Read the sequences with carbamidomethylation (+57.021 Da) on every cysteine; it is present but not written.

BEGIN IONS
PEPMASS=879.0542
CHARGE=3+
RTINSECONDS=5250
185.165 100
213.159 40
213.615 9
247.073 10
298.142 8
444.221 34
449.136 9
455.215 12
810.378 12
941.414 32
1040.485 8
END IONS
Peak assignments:
mz,ion
444.221,y4
810.378,y7 +HTQ
941.414,y8 +M
1040.485,y9 +V
213.159,b2 +VL
185.165,a2
247.073,int. DM
Sequences that fit: {"VLSDMDSDPELDMFVMHTQPGDR": "60%"}

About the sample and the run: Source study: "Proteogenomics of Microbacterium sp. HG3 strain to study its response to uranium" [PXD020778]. Sample: Microbacterium sp. Recorded for this sample: strain: HG3. Protein cleavage by trypsin. Note that the instrument was Q Exactive HF.